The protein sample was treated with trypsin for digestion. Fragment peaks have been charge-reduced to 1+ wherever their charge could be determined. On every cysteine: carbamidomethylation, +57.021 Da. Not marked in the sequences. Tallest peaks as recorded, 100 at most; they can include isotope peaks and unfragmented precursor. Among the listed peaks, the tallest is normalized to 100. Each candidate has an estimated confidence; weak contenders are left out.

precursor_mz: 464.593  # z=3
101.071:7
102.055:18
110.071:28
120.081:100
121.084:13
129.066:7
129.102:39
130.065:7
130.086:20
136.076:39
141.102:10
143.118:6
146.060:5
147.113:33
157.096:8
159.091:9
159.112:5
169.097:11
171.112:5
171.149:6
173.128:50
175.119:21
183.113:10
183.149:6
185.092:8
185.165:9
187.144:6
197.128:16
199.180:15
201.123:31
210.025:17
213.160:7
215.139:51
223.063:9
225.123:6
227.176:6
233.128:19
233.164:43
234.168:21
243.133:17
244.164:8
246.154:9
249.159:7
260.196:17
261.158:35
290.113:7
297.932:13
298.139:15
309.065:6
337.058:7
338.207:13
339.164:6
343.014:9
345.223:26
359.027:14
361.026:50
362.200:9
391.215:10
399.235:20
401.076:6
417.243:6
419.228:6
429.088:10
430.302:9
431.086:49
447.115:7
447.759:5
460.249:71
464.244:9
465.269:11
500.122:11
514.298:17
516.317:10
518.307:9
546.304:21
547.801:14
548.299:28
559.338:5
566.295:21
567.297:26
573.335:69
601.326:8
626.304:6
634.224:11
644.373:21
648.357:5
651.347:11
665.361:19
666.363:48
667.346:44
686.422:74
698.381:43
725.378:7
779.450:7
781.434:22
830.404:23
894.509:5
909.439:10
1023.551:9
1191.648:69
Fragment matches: y1+ +R 175.119 | y3+ +IE 417.243 | y4+ +V 516.317 | y5+ +Q 644.373 | y6+ +H 781.434 | y6++ 391.215 | y7+ +I 894.509 | y7++ 447.759 | y8+ +E 1023.551 | y9++ +A 547.801 | y10+ +P 1191.648 | b2+ +SL 201.123 | y3-H2O+ 399.235 | b2-H2O+ 183.113 | a2+ 173.128 | immonium Q 101.071 | immonium E 102.055 | immonium H 110.071
Best candidate: SLPAEIHQVIER
Posterior probability: 99%
Modifications: none
Formula: C61H102N18O19
Share of listed intensity explained: 19%
Bonds covered: 9 of 11
Observed mass: 1390.757 Da